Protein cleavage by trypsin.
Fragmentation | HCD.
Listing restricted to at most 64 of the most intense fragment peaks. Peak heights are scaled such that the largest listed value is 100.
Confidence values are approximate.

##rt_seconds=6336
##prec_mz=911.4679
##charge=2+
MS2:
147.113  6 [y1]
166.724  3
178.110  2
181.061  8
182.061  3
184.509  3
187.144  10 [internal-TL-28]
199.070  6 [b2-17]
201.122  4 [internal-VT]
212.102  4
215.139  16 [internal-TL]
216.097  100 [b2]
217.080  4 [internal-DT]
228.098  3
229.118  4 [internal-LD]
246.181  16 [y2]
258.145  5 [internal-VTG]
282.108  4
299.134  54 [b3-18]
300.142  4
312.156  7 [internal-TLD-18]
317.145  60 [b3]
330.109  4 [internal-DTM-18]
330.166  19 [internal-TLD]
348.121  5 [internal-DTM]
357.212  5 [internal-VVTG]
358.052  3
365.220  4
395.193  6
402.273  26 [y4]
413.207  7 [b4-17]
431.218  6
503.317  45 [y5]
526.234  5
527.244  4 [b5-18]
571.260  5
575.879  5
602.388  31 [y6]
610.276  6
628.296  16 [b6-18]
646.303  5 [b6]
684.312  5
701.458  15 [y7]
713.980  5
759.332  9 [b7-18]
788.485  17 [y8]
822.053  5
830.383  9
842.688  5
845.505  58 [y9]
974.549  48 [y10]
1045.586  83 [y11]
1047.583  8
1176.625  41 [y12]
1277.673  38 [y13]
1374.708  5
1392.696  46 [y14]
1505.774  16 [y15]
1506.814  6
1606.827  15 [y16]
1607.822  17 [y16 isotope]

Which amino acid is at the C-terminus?
It is lysine (K).

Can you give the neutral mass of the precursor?
1820.921 Da; that is (m/z − 1.00728) times 2.

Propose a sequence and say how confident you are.
SQTLDTMAEGSVVTGVVK, near certain, 99%

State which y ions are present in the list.
y1, y2, y4, y5, y6, y7, y8, y9, y10, y11, y12, y13, y14, y15 and y16.

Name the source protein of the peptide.
Small ribosomal subunit protein bS1 (B9G79_13300, A0A1Z3NDI2, Bdellovibrio bacteriovorus), residues 189 to 206.

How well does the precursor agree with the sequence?
The deviation from the calculated m/z of 911.4668 is +1.2 ppm.